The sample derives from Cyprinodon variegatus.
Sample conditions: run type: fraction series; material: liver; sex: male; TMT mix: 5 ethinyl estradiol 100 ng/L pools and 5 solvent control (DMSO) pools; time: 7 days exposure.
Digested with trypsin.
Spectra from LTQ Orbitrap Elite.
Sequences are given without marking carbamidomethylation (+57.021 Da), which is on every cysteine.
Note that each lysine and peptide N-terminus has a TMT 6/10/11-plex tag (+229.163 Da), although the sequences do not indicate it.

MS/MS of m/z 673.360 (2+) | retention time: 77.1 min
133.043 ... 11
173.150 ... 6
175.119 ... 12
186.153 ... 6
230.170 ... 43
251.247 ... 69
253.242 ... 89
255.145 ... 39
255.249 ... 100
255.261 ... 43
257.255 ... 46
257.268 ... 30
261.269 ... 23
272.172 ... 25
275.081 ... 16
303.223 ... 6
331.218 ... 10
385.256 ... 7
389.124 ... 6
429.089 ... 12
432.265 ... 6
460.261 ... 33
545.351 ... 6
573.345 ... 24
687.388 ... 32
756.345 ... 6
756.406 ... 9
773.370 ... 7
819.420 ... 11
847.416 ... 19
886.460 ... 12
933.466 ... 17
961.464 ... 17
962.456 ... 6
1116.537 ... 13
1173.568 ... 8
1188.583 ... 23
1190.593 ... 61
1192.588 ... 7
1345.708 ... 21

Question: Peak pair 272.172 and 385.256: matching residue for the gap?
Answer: For a gap of 113.084, the match is leucine or isoleucine (L/I), with residue mass 113.084.

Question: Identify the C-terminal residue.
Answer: R (arginine).

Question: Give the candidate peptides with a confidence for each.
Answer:
1) TELNCNLPR - firm, 99%

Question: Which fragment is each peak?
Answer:
230.170	tag ion
255.145	y2-NH3
460.261	b2
687.388	b4
272.172	y2
573.345	b3
1345.708	precursor
847.416	b5
961.464	b6
933.466	a6
175.119	y1
886.460	y7
133.043	imm. C(cam)
819.420	a5
331.218	b1
773.370	y6
385.256	y3
303.223	a1
432.265	a2
389.124	internal NCN
756.345	y6-NH3
545.351	a3

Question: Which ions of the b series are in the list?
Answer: b1, b2, b3, b4, b5 and b6.